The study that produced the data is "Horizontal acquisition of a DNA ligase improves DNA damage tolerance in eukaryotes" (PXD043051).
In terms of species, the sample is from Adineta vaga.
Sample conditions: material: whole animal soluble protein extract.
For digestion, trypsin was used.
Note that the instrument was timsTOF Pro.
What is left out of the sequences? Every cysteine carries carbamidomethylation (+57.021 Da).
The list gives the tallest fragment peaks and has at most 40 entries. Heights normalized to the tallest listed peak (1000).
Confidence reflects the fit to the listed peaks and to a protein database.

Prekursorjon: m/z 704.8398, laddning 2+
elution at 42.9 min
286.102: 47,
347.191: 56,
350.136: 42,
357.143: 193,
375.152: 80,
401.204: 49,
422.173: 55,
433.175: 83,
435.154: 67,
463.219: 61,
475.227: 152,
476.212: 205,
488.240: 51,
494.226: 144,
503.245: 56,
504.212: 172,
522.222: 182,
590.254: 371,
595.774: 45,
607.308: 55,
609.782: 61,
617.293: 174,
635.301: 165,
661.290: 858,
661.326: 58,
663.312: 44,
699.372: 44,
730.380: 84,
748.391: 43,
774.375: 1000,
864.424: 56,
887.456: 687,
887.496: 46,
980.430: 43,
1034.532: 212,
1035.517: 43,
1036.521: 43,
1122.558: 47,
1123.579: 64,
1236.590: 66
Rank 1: ATDSFIIADEGNR - 0.99
Mods: none
Monoisotopic mass: 1407.6630 Da
Mass error: +1.4 ppm
Neutral mass: 1407.665 Da
Order taken from the database: A1-T2, D3-S4, E10-R13
Annotated peaks: 774.375 y7 | 661.290 y6 | 887.456 y8 | 590.254 y5 | 1034.532 y9 | 357.143 b4-H2O | 522.222 b5 | 617.293 b6-H2O | 504.212 b5-H2O | 635.301 b6 | 475.227 y4 | 494.226 a5 | 730.380 b7-H2O | 375.152 b4 | 1236.590 y11 | 463.219 int. DSFI | 609.782 y11-H2O++ | 607.308 a6 | 748.391 b7 | 350.136 int. DSF